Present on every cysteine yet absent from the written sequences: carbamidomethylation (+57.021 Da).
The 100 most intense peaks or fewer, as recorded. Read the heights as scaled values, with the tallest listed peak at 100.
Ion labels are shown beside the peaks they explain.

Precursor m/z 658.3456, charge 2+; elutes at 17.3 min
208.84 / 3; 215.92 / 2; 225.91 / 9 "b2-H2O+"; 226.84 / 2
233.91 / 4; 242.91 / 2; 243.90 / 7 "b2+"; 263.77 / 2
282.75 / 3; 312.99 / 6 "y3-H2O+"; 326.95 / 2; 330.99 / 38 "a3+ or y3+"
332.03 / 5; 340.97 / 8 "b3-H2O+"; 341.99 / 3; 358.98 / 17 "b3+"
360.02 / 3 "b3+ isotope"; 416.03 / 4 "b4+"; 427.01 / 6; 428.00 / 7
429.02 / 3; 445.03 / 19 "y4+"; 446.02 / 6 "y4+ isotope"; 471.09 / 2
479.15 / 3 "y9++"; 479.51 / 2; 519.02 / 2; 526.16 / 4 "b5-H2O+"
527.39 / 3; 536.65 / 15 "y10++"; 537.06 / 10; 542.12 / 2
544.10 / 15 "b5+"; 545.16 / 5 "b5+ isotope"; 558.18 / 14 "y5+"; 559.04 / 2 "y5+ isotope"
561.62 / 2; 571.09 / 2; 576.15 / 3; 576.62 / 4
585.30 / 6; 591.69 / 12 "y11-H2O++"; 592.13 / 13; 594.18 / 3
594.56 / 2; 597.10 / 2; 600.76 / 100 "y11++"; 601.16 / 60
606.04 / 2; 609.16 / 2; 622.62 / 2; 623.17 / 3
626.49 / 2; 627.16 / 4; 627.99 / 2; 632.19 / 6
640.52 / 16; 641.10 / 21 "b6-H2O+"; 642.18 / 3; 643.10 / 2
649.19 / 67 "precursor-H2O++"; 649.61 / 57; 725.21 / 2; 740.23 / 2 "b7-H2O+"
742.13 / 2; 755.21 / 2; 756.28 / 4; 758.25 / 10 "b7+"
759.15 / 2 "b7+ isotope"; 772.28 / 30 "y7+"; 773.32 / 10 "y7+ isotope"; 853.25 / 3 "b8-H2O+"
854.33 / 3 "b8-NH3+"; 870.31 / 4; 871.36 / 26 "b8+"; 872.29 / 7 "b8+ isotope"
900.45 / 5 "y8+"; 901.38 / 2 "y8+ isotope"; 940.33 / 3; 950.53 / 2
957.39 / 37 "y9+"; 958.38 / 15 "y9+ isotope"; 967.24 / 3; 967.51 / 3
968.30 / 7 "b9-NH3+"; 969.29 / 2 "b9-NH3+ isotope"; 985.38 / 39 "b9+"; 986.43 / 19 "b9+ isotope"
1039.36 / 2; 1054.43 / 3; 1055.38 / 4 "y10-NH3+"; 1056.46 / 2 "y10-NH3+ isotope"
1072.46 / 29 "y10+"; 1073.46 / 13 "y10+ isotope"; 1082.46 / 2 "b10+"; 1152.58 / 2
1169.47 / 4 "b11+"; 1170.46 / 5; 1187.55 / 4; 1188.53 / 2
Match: DKDGKDVINPSK
P(correct): 0.99
Other possibilities: none close
Mods: none | Error: -1.0 ppm | Matched intensity: 68% | Observed mass: 1314.677 Da | Residues the ladder does not order: D6-V7

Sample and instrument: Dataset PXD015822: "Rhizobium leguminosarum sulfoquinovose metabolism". Sample from Rhizobium cf. leguminosarum. The sample: material: whole cell lysate; treatment: sulfoquinovose. The protease here was trypsin. Instrument and fragmentation method: LTQ Orbitrap Elite, CID. Fragment masses are of low resolution, good to about 0.5 m/z.